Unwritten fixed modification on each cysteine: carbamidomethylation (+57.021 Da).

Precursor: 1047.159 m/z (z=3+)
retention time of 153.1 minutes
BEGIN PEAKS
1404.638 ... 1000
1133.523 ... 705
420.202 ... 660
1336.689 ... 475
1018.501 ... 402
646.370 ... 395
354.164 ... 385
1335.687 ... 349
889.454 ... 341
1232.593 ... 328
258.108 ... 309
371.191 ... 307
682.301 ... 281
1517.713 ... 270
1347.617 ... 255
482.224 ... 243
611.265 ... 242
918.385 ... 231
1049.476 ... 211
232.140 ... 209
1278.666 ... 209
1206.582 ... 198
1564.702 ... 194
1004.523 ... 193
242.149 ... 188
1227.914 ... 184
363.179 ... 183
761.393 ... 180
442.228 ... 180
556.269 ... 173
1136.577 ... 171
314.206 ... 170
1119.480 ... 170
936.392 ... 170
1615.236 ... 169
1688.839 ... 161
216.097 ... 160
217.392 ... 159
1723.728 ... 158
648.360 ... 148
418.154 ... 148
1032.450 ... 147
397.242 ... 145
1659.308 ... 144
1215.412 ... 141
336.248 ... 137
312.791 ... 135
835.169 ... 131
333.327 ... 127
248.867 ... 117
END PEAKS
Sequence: NTDSLFEELSSAGTGLIGDVDEGADLLGMGR
Estimated probability: 99%
Modifications: none; Elemental formula: C131H211N35O52S; Calculated monoisotopic mass: 3138.4663 Da; Cleavages seen: 16 of 30; Neutral mass: 3138.455 Da; Stretches of unproven order: N1-T2, D3-S4, L5-E8, S10-L16, G23-A24, G30-R31
Peak assignments:
m/z 1404.638: y14+
m/z 1133.523: y11+
m/z 420.202: y4+
m/z 1018.501: y10+
m/z 646.370: y6+
m/z 889.454: y9+
m/z 1232.593: y12+
m/z 258.108: internal-EGA
m/z 1517.713: y15+
m/z 1347.617: y13+
m/z 918.385: b8-H2O+
m/z 1049.476: b9+
m/z 232.140: y2+
m/z 363.179: y3+
m/z 761.393: y7+
m/z 1119.480: b10-NH3+
m/z 936.392: b8+
m/z 216.097: b2+
m/z 418.154: b4+
m/z 1032.450: b9-NH3+

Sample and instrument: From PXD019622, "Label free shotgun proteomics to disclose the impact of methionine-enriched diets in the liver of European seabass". Sample species: Dicentrarchus labrax. Conditions of this sample: material: liver; time: 85 days of feeding. Digestion was done with trypsin. Recorded on Q Exactive.